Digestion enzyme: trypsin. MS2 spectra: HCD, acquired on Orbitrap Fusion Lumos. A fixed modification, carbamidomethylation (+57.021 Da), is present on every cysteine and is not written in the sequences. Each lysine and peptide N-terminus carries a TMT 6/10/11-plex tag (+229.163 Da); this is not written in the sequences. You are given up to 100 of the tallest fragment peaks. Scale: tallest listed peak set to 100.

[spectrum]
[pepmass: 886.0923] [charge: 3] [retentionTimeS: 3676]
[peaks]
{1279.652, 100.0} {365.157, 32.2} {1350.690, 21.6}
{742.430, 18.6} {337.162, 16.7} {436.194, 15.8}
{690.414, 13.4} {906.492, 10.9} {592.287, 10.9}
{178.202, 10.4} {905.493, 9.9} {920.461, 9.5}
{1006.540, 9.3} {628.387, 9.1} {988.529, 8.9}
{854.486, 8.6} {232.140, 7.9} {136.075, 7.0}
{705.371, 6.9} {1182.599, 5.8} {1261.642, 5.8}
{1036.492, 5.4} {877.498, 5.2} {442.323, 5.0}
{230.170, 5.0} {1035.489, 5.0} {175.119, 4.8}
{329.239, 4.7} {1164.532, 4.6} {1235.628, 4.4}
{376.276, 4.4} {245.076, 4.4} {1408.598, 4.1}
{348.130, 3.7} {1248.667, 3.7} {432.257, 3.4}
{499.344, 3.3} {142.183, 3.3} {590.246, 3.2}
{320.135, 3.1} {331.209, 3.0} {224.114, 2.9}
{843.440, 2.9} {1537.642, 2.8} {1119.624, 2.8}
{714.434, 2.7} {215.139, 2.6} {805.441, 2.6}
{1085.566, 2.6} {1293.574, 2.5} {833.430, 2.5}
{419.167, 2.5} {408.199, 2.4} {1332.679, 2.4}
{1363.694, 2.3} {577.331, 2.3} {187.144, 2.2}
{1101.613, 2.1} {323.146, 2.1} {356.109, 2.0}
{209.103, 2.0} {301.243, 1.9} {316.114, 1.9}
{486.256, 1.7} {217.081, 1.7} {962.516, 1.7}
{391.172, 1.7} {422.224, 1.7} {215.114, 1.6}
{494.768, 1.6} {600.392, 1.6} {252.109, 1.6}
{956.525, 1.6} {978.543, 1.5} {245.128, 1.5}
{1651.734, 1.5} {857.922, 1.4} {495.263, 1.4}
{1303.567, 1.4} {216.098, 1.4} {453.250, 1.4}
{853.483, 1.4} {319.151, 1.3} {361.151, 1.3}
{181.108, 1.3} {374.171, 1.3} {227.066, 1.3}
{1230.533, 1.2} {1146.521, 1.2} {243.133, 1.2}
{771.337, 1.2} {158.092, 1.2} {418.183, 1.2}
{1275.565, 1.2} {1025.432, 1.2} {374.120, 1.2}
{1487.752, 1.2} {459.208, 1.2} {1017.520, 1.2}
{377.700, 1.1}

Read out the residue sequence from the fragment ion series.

The precursor's neutral mass is 2655.255 Da, given m/z 886.0923 and charge 3+.

From the C-terminus, the y series, with water plus one proton (19.018) as its origin:
y1 175.119: +156.101 = R
y2 232.140: +57.021 = G
y3 331.209: +99.069 = V
y4 432.257: +101.048 = T
y5 592.287: +160.030 = C(+57.02)
y6 705.371: +113.084 = L/I
y7 833.430: +128.059 = Q
y8 920.461: +87.031 = S
y9 1035.489: +115.028 = D
y10 1164.532: +129.043 = E
y11 1293.574: +129.042 = E
y12 1408.598: +115.024 = D
y13 1537.642: +129.044 = E
The gap from the last y ion to the whole peptide (MH+) is 1118.62, which corresponds to an unresolved gap

Reading the b ions from the N-terminus, with a proton (1.007) as the start:
b1 329.239: +328.232 = V with the terminal +229.16
b2 442.323: +113.084 = L/I
b3 499.344: +57.021 = G
b4 628.387: +129.043 = E
b5 742.430: +114.043 = N
b6 905.493: +163.063 = Y
b7 1006.540: +101.047 = T
b8 1119.624: +113.084 = L/I
b9 1248.667: +129.043 = E
b10 1363.694: +115.027 = D

VLGENYTLEDEEDSQICTVGR matches; calculated mass 2655.254 Da. The steps do not tell L from I, so the letters chosen there are not shown by the ladders.

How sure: confident
Matched peaks: [(136.08, "imm. Y"), (158.09, "y1-17"), (175.12, "y1"), (215.11, "y2-17"), (230.17, "intact tag"), (232.14, "y2"), (301.24, "a1"), (329.24, "b1"), (331.21, "y3"), (356.11, "internal EDE-18"), (361.15, "internal CTV"), (374.12, "internal EDE"), (432.26, "y4"), (442.32, "b2"), (459.21, "internal TLED"), (499.34, "b3"), (592.29, "y5"), (600.39, "a4"), (628.39, "b4"), (705.37, "y6"), (714.43, "a5"), (742.43, "b5"), (833.43, "y7"), (877.50, "a6"), (905.49, "b6"), (906.49, "b6+i"), (920.46, "y8"), (978.54, "a7"), (988.53, "b7-18"), (1006.54, "b7"), (1035.49, "y9"), (1036.49, "y9+i"), (1101.61, "b8-18"), (1119.62, "b8"), (1146.52, "y10-18"), (1164.53, "y10"), (1248.67, "b9"), (1275.57, "y11-18"), (1293.57, "y11"), (1363.69, "b10"), (1408.60, "y12"), (1537.64, "y13")]